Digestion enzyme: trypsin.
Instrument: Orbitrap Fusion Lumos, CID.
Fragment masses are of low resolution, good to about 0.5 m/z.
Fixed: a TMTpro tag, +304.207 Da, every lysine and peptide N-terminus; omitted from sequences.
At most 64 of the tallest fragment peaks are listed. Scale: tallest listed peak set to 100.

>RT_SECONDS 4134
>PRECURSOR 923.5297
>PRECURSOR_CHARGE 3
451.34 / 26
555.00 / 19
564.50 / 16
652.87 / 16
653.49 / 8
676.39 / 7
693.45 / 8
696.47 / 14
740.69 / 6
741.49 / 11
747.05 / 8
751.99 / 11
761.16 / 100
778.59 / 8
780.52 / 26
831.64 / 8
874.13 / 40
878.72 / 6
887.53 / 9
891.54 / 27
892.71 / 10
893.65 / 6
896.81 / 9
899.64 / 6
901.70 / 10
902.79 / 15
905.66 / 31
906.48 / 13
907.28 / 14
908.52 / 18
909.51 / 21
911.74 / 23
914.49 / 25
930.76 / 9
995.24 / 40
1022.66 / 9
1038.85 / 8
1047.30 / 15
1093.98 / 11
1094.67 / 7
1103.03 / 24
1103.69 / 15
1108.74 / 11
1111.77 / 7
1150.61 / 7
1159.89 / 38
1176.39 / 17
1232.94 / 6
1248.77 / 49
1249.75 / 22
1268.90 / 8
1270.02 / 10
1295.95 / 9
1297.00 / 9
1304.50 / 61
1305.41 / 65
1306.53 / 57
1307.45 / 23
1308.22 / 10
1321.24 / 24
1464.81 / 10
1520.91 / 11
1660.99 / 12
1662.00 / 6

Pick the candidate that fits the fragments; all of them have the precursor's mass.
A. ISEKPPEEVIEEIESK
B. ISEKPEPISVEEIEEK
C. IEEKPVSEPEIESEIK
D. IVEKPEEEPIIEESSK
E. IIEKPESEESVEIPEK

(C)

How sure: confident, 99%
Fragment assignments: 451.34 [y1 +K], 564.50 [y2 +I], 693.45 [y3 +E], 780.52 [y4 +S], 909.51 [y5 +E], 1022.66 [y6 +I], 1248.77 [y8 +PE], 1464.81 [y10 +SE], 1660.99 [y12 +PV], 1047.30 [y13++ +K], 1111.77 [y14++ +E], 741.49 [y14+++], 1176.39 [y15++ +E], 676.39 [b3 +IEE], 1108.74 [b4 +K], 555.00 [b4++], 652.87 [b6++ +PV], 696.47 [b7++ +S], 1520.91 [b8 +E], 761.16 [b8++], 874.13 [b10++ +PE], 930.76 [b11++ +I], 995.24 [b12++ +E], 1159.89 [b15++ +SEI], 891.54 [y5-H2O], 751.99 [b8-H2O++], 1150.61 [b15-H2O++], 892.71 [y5-H2O 13C], 1249.75 [y8 13C], 1662.00 [y12 13C]